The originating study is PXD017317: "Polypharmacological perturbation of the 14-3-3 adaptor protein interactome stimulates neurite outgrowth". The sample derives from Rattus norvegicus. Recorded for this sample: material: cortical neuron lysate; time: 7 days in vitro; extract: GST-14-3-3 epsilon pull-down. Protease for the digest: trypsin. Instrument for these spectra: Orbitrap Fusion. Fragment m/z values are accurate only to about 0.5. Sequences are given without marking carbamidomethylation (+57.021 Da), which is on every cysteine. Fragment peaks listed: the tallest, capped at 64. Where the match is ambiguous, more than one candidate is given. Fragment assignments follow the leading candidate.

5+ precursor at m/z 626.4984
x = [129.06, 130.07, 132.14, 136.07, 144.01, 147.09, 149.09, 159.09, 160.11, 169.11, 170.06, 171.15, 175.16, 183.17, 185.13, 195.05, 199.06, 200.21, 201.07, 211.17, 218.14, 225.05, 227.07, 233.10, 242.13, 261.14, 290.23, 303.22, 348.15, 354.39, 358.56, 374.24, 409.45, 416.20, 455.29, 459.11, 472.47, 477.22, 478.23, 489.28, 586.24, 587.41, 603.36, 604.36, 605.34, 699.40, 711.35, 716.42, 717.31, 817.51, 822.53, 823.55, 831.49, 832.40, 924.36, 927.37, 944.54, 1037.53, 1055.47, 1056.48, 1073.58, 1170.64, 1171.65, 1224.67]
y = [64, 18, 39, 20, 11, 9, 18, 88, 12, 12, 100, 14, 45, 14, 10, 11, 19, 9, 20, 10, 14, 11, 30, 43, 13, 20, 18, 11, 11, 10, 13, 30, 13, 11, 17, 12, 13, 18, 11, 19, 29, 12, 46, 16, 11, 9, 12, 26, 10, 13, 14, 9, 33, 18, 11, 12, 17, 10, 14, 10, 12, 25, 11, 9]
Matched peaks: imm(Y) (136.07), imm(W) (159.09), y1 (175.16), a2 (290.23), y2 (303.22), y3 (374.24), y7^2 (416.20), y4 (489.28), y5 (603.36), y5+i (604.36), y6-NH3 (699.40), y6 (716.42), y6+i (717.31), y7 (831.49), y7+i (832.40), y8 (944.54), y9 (1073.58), y10 (1170.64), y10+i (1171.65)
Hits: {"WMNVGHEEEELKPYSEPELDLNDAKR": "probable, 90%"}
Modified residues: none
Calculated mass: 3127.4557 Da
Error: -0.0 ppm
Matched intensity: 37%
Backbone bonds with an ion: 10 of 25
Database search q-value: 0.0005
Organism: Rattus norvegicus
Measured neutral mass: 3127.456 Da
Residues whose order the peaks leave open: W1-E16